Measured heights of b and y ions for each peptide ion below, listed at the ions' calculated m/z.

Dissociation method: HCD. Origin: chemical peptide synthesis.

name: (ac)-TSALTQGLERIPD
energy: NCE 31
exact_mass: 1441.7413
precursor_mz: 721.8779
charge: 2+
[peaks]
231.098 <100%> [y2] 302.135 <39%> [b3] 344.182 <4%> [y3] 415.219 <22%> [b4] 500.283 <9%> [y4]
516.266 <11%> [b5] 550.291 <4%> [b10^2+] 629.325 <8%> [y5] 701.346 <7%> [b7] 742.409 <4%> [y6]
799.431 <25%> [y7] 814.430 <2%> [b8] 927.489 <10%> [y8] 1028.537 <19%> [y9] 1099.574 <23%> [b10]
1141.621 <4%> [y10] 1212.658 <43%> [y11]

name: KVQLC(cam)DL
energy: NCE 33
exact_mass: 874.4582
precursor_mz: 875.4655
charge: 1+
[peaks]
132.102 <3%> [y1] 228.171 <21%> [b2] 247.129 <7%> [y2] 356.229 <100%> [b3] 407.159 <93%> [y3]
469.313 <83%> [b4] 520.244 <16%> [y4] 629.344 <34%> [b5] 648.302 <22%> [y5] 744.371 <58%> [b6]
747.371 <5%> [y6]

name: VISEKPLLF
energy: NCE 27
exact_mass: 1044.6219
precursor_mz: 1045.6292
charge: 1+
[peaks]
213.160 <23%> [b2] 300.192 <16%> [b3] 429.234 <34%> [b4] 489.307 <39%> [y4] 557.329 <49%> [b5]
617.402 <22%> [y5] 654.382 <17%> [b6] 746.445 <7%> [y6] 767.466 <32%> [b7] 833.477 <19%> [y7]
880.550 <100%> [b8]

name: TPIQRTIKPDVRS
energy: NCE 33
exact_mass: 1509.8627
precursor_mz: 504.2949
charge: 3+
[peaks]
106.050 <2%> [y1] 199.108 <10%> [b2] 262.151 <1%> [y2] 287.153 <34%> [y5^2+] 298.679 <3%> [b5^2+]
312.192 <3%> [b3] 349.203 <7%> [b6^2+] 351.201 <8%> [y6^2+] 361.219 <100%> [y3] 405.745 <2%> [b7^2+]
440.250 <1%> [b4] 458.267 <1%> [y8^2+] 469.793 <9%> [b8^2+] 476.246 <10%> [y4] 536.317 <5%> [y9^2+]
573.299 <79%> [y5] 575.833 <15%> [b10^2+] 596.352 <4%> [b5] 600.346 <33%> [y10^2+] 656.888 <56%> [y11^2+]
697.399 <7%> [b6] 701.394 <10%> [y6] 705.415 <33%> [y12^2+] 810.483 <10%> [b7] 915.526 <1%> [y8]
938.578 <6%> [b8]

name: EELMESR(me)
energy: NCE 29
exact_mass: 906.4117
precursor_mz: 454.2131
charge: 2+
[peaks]
189.135 <11%> [y1] 259.092 <21%> [b2] 268.628 <5%> [y4^2+] 276.167 <46%> [y2] 325.171 <5%> [y5^2+]
372.177 <4%> [b3] 405.209 <84%> [y3] 536.250 <100%> [y4] 649.334 <65%> [y5]

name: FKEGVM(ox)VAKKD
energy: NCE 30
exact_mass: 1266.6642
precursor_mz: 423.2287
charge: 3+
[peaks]
134.045 <31%> [y1] 262.140 <100%> [y2] 276.171 <40%> [b2] 280.674 <9%> [y5^2+] 354.191 <48%> [y6^2+]
354.673 <14%> [b6^2+] 390.235 <41%> [y3] 403.726 <12%> [y7^2+] 405.213 <14%> [b3] 432.236 <52%> [y8^2+]
461.272 <88%> [y4] 496.758 <98%> [y9^2+] 560.340 <73%> [y5] 560.805 <84%> [y10^2+] 561.303 <96%> [b5]
707.376 <28%> [y6] 863.466 <12%> [y8]